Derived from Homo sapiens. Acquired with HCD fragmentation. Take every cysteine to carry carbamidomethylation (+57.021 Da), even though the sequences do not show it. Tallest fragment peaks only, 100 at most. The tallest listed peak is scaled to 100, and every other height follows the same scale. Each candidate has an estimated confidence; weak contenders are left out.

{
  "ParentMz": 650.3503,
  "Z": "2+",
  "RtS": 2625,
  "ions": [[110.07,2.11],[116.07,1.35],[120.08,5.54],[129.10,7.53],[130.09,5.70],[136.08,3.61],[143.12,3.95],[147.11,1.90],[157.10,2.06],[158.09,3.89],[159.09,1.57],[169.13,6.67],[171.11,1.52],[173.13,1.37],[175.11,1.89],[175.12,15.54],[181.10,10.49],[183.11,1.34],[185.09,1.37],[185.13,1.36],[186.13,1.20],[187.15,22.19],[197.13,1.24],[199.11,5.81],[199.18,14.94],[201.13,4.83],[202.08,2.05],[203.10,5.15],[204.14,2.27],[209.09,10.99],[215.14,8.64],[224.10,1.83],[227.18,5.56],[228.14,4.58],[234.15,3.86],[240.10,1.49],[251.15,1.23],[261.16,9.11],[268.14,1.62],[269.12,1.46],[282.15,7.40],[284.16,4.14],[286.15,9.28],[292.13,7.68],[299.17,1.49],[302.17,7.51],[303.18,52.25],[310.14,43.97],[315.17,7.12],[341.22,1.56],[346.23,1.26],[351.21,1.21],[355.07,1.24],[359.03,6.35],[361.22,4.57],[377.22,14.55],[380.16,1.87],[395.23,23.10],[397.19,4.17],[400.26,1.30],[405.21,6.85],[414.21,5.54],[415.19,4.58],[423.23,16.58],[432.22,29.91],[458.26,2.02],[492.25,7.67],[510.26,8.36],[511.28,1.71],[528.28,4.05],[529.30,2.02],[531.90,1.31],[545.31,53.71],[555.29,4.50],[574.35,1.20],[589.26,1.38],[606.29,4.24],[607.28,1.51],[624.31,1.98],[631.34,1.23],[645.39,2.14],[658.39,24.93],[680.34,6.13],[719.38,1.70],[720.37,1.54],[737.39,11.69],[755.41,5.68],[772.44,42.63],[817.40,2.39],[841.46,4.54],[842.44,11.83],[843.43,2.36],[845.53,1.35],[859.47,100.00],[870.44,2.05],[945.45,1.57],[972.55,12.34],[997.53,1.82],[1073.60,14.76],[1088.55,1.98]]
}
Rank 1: EPTLSNIIEQR, 99%
Formula: C55H94N16O20
Matched intensity: 72%
Bond coverage: 9 of 10
Protein: ATPase GET3 (GET3, O43681)
Residues: 25-35
Neutral mass: 1298.686 Da
Explained peaks:
| m/z | ion |
|---|---|
| 859.47 | y7 |
| 545.31 | y4 |
| 303.18 | y2 |
| 310.14 | b3-H2O |
| 772.44 | y6 |
| 432.22 | y3 |
| 658.39 | y5 |
| 187.15 | TL-CO internal |
| 423.23 | b4-H2O |
| 175.12 | y1 |
| 199.18 | II-CO internal |
| 1073.60 | y9 |
| 972.55 | y8 |
| 842.44 | y7-NH3 |
| 737.39 | b7-H2O |
| 209.09 | b2-H2O |
| 286.15 | y2-NH3 |
| 215.14 | TL internal |
| 510.26 | b5-H2O |
| 302.17 | TLS internal |
| 315.17 | LSN internal |
| 199.11 | a2 |
| 227.18 | II internal |
| 414.21 | y3-H2O |
| 201.13 | LS internal |
| 228.14 | NI internal |
| 415.19 | y3-NH3 |
| 841.46 | y7-H2O |
| 284.16 | TLS-H2O internal |
| 528.28 | y4-NH3 |
| 158.09 | y1-NH3 |
| 202.08 | SN internal |
| 624.31 | b6-H2O |
| 997.53 | b9 |
| 341.22 | NII internal |
| 173.13 | LS-CO internal |
| 183.11 | LS-H2O internal |
| 197.13 | TL-H2O internal |